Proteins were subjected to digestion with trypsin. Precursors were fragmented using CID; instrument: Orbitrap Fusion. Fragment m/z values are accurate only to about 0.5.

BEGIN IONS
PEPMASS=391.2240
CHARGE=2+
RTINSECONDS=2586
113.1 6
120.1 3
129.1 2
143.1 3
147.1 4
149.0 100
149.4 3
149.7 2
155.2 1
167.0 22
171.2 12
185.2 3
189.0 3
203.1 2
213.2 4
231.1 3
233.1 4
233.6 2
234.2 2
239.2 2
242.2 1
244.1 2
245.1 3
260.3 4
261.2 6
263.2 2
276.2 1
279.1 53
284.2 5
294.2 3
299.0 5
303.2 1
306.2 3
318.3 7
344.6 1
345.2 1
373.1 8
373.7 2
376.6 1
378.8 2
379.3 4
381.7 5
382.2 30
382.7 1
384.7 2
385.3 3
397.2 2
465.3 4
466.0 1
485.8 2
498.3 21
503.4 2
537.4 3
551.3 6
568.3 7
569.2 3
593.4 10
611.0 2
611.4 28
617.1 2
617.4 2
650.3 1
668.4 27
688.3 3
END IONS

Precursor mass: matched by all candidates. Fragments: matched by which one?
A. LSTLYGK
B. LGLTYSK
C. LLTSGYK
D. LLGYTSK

B, which is LGLTYSK. Compare the matched b and y ions: 2 for A, 10 for B, 2 for C and 5 for D.

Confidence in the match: almost certain, 99%
Identified fragments:
* 147.1 = y1
* 397.2 = y3
* 498.3 = y4
* 611.4 = y5
* 306.2 = y5(2+)
* 668.4 = y6
* 171.2 = b2
* 284.2 = b3
* 385.3 = b4
* 379.3 = y3-H2O
* 593.4 = y5-H2O
* 143.1 = a2
* 382.2 = precursor-H2O(2+)